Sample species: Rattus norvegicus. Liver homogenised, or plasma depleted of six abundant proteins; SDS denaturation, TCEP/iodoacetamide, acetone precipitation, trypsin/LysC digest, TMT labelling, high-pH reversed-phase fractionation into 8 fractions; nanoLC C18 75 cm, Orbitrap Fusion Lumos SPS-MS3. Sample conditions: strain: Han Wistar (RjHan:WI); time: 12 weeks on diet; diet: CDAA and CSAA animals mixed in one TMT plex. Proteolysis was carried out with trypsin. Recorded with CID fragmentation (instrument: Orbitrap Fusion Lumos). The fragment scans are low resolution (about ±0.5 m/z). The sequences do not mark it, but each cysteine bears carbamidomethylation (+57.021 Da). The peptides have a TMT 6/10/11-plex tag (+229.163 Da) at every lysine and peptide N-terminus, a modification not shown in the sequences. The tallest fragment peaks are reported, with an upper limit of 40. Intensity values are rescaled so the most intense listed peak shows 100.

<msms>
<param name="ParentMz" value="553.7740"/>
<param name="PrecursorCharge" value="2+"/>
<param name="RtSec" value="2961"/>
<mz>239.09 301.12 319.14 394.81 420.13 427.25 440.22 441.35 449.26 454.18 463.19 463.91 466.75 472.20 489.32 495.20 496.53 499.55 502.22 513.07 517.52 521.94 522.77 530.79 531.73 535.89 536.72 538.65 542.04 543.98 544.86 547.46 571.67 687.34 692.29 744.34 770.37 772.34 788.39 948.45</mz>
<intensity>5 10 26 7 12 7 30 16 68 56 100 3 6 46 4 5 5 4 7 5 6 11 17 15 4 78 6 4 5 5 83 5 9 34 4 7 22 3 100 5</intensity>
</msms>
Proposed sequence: NASGQTHY - confident, 98%
Monoisotopic mass: 1105.5355 Da | Error: -1.9 ppm | Matched intensity: 47% | Measured neutral mass: 1105.533 Da | Termini: one end was not made by the enzyme
Peaks accounted for: b6 (788.39), b7^2+ (463.19), parent-H2O^2+ (544.86), b5 (687.34), y2 (319.14), b6-H2O (770.37), y3 (420.13), y2-H2O (301.12), b3 (502.22), y6 (692.29)